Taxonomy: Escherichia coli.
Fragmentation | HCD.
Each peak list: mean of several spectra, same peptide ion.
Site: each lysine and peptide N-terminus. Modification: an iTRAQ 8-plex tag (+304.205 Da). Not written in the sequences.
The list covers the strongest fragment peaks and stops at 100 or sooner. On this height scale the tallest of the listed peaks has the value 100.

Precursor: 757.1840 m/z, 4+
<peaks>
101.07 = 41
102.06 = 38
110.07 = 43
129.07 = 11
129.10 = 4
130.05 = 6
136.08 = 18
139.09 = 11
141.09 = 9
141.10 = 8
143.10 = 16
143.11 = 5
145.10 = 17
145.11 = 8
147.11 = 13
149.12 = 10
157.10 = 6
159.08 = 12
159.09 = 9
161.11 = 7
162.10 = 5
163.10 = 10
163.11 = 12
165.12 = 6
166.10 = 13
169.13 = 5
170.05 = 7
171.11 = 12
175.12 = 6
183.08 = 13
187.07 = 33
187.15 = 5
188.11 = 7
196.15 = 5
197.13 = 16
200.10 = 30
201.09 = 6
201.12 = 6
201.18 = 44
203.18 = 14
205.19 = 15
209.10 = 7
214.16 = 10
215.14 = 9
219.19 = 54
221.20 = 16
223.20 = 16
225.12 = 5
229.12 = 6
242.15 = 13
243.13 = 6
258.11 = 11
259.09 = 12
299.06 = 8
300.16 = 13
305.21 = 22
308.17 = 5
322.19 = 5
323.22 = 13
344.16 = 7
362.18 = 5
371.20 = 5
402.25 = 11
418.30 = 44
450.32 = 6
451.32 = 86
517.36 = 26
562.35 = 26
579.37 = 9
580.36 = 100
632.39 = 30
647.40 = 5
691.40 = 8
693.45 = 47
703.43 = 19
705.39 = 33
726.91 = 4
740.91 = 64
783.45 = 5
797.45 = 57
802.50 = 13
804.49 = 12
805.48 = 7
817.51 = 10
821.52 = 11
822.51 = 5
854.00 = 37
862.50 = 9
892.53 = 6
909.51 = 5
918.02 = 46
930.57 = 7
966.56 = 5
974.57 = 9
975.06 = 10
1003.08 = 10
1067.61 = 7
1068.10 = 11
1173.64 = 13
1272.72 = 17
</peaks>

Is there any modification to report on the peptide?
Yes, modified as follows: deamidation on N3.

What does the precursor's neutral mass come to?
Using (m/z − 1.00728) × 4, the mass is 3024.707 Da.

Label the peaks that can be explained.
imm(Q) (101.07) | imm(E) (102.06) | imm(H) (110.07) | N[+0.9840]A-CO internal (159.08) | AV internal (171.11) | EA-H2O internal (183.08) | N[+0.9840]A internal (187.07) | AQ internal (200.10) | EA internal (201.09) | HA internal (209.10) | LQ-CO internal (214.16) | IE-CO internal (215.14) | IE-H2O internal (225.12) | LQ internal (242.15) | IE internal (243.13) | GEA internal (258.11) | LGE internal (300.16) | cleaved tag (305.21) | VHA internal (308.17) | HAI internal (322.19) | QIE internal (371.20) | y4-H2O 2+ (402.25) | b1 (418.30) | y1 (451.32) | b2 (517.36) | y2-H2O (562.35) | y2 (580.36) | b3 (632.39) | y3 (693.45) | b4 (703.43) | b10 2+ (705.39) | b11 2+ (740.91) | b12 2+ (797.45) | b5 (802.50) | y4-NH3 (804.49) | y4-NH3 iso1 (805.48) | y4 (821.52) | y4 iso1 (822.51) | b13 2+ (854.00) | y5 (892.53) | b14-NH3 2+ (909.51) | b14 2+ (918.02) | b15 2+ (974.57) | b15 2+ iso1 (975.06) | b16 2+ (1003.08) | b8 (1173.64) | b9 (1272.72)

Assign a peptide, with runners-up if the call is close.
LVN[+0.9840]AVQQDVHAILQLGEAQIEK, 0.99

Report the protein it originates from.
RNA polymerase-associated protein RapA (rapA, P60240), residues 876 to 897.

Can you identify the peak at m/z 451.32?
You are looking at y1 at m/z 451.32, which corresponds to the last residue (K), charge 1+.